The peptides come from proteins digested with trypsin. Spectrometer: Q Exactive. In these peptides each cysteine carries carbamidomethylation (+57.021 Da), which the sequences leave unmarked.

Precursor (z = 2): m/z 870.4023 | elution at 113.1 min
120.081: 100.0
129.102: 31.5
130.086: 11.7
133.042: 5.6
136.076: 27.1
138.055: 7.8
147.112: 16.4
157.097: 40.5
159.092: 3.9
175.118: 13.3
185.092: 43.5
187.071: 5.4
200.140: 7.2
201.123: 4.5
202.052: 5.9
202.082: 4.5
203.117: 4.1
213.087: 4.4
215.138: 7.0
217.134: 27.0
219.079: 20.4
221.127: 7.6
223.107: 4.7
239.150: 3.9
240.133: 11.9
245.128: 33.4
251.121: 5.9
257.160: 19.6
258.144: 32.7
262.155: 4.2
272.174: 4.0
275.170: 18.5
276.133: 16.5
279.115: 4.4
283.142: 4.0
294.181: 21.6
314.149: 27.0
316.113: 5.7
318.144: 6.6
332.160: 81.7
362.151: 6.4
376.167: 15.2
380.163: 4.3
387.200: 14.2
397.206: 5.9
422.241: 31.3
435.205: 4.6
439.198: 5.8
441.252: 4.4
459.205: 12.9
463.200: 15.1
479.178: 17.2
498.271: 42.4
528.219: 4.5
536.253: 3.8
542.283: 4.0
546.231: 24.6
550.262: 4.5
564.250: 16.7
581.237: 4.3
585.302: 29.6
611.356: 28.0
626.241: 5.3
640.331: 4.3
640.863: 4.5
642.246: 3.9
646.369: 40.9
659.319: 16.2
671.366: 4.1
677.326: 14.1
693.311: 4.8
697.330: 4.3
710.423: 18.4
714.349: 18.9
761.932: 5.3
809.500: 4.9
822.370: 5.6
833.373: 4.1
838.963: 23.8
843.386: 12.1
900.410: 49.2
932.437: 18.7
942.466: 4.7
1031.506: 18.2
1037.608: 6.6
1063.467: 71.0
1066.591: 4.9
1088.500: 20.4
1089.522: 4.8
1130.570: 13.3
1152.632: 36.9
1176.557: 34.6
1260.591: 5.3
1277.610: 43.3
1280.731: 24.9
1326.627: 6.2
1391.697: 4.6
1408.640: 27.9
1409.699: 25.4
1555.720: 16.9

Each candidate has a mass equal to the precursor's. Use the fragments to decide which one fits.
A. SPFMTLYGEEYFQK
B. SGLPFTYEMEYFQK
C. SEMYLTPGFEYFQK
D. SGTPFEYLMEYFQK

Which one? A, SPFMTLYGEEYFQK. Matched fragment ions of the b and y series: 17 for A, 7 for B, 6 for C and 5 for D.

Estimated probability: 0.99
Peak annotations: {"immonium F": 120.081, "y_1-H2O+": 129.102, "y_1-NH3+": 130.086, "immonium Y": 136.076, "y_1+": 147.112, "a_2+": 157.097, "b_2+": 185.092, "GE internal": 187.071, "TL internal": 215.138, "PF-CO internal": 217.134, "PF internal": 245.128, "FM-CO internal": 251.121, "y_2-H2O+": 257.160, "y_2-NH3+": 258.144, "y_2+": 275.170, "FQ internal": 276.133, "FM internal": 279.115, "b_3-H2O+": 314.149, "GEE internal": 316.113, "b_3+": 332.160, "FMT-H2O internal": 362.151, "PFM internal": 376.167, "FMT internal": 380.163, "y_3+": 422.241, "a_4+": 435.205, "YFQ internal": 439.198, "b_4+": 463.200, "YGEE internal": 479.178, "a_5+": 536.253, "b_5-H2O+": 546.231, "b_5+": 564.250, "y_4+": 585.302, "b_6-H2O+": 659.319, "b_6+": 677.326, "y_5+": 714.349, "y_6+": 843.386, "y_7+": 900.410, "y_8+": 1063.467, "y_9+": 1176.557, "y_10-NH3+": 1260.591, "y_10+": 1277.610, "y_11+": 1408.640, "y_12+": 1555.720}
Probable second peptide in the scan: AM(ox)IEKDEVVVIGFFK (2+), giving b_2+ 219.079, y_2+ 294.181, y_3+ 441.252, y_4+ 498.271, y_5+ 611.356, y_6+ 710.423, b_7+ 833.373, b_8+ 932.437, b_9+ 1031.506, y_9+ 1037.608, b_10+ 1130.570, y_10+ 1152.632, y_11+ 1280.731